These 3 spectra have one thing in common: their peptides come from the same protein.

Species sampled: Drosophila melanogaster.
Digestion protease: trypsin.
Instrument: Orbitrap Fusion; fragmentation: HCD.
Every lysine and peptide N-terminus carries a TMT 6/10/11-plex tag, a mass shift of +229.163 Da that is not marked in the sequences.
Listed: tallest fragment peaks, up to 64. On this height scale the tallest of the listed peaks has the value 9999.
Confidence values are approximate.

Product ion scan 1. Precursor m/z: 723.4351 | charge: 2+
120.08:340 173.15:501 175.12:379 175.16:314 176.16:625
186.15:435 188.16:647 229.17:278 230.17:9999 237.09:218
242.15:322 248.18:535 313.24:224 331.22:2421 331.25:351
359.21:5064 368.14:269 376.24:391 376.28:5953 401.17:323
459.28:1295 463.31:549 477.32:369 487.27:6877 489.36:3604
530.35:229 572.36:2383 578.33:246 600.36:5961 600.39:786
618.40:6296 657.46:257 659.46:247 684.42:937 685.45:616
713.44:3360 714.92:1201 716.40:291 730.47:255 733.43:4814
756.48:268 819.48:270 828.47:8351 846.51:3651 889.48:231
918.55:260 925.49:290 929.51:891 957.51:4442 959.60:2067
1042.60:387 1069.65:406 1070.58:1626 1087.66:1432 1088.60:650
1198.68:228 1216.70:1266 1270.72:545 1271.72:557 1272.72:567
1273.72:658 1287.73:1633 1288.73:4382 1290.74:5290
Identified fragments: 376.28 -> y1 +K; 489.36 -> y2 +L; 618.40 -> y3 +E; 733.43 -> y4 +D; 846.51 -> y5 +I; 959.60 -> y6 +L; 1087.66 -> y7 +Q; 359.21 -> b1 +E; 487.27 -> b2 +Q; 600.36 -> b3 +L; 713.44 -> b4 +I; 828.47 -> b5 +D; 957.51 -> b6 +E; 1070.58 -> b7 +L; 600.39 -> y3-H2O; 716.40 -> y4-NH3; 1069.65 -> y7-H2O; 331.22 -> a1; 459.28 -> a2; 572.36 -> a3; 685.45 -> a4; 929.51 -> a6; 1042.60 -> a7; 714.92 -> precursor-NH3++; 242.15 -> int. QL; 230.17 -> cleaved tag
Plausible peptides:
1. EQLIDELK, probability 0.99

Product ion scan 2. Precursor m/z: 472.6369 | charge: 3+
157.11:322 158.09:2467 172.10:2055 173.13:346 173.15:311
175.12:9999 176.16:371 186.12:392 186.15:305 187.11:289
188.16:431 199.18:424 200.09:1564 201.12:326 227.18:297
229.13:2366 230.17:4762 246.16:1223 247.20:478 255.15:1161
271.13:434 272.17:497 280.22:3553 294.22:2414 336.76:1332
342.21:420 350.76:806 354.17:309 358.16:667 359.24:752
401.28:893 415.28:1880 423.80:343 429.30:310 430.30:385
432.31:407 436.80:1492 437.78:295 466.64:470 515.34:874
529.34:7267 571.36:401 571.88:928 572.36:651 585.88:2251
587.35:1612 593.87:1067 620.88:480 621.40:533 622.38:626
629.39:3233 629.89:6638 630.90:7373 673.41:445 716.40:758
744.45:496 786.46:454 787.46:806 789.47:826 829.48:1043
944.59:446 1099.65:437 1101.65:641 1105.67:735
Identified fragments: 175.12 -> y1 +R; 246.16 -> y2 +A; 359.24 -> y3 +I; 587.35 -> y5 +DL; 716.40 -> y6 +E; 829.48 -> y7 +L; 294.22 -> b1++ +K; 350.76 -> b2++ +L; 415.28 -> b3++ +E; 944.59 -> b4 +D; 529.34 -> b5++ +L; 585.88 -> b6++ +I; 621.40 -> b7++ +A; 157.11 -> y1-H2O; 158.09 -> y1-NH3; 229.13 -> y2-NH3; 342.21 -> y3-NH3; 466.64 -> precursor-H2O+++; 199.18 -> int. LI-CO; 227.18 -> int. LI; 358.16 -> int. LED; 230.17 -> cleaved tag
Plausible peptides:
1. KLEDLIAR, probability 0.99

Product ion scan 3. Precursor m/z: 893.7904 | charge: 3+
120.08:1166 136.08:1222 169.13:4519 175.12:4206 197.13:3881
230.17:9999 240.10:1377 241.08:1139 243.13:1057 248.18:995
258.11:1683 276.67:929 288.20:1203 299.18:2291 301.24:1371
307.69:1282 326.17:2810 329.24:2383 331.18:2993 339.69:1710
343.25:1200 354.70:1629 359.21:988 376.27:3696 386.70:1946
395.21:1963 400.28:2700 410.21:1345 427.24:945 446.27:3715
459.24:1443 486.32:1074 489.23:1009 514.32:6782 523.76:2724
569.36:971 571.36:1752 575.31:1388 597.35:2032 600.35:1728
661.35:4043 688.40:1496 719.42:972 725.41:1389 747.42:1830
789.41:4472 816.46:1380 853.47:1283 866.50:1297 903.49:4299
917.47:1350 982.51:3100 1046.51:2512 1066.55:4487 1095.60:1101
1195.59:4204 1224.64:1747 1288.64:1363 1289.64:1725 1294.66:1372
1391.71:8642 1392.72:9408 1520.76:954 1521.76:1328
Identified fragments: 175.12 -> y1 +R; 288.20 -> y2 +L; 446.27 -> y4 +SA; 575.31 -> y5 +E; 688.40 -> y6 +L; 816.46 -> y7 +Q; 903.49 -> y8 +S; 1066.55 -> y9 +Y; 1195.59 -> y10 +E; 1294.66 -> y11 +V; 1391.71 -> y12 +P; 1520.76 -> y13 +E; 329.24 -> b1 +V; 400.28 -> b2 +A; 514.32 -> b3 +N; 661.35 -> b4 +M[+15.9949]; 789.41 -> b5 +Q; 917.47 -> b6 +Q; 1046.51 -> b7 +E; 1288.64 -> b9 +LE; 597.35 -> b4-CH4SO; 725.41 -> b5-CH4SO; 853.47 -> b6-CH4SO; 982.51 -> b7-CH4SO; 1095.60 -> b8-CH4SO; 1224.64 -> b9-CH4SO; 301.24 -> a1; 486.32 -> a3; 169.13 -> int. PV-CO; 197.13 -> int. PV; 240.10 -> int. QE-H2O; 243.13 -> int. EL; 258.11 -> int. QE; 326.17 -> int. EPV; 489.23 -> int. PVEY; 136.08 -> Y immonium; 230.17 -> cleaved tag; 1289.64 -> b9 isotope; 1392.72 -> y12 isotope; 1521.76 -> y13 isotope
Plausible peptides:
1. VANM[+15.9949]QQELEPVEYSQLESALR, probability 0.99

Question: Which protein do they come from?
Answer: Muscle-specific protein 300 kDa (Msp300, M9MRD1).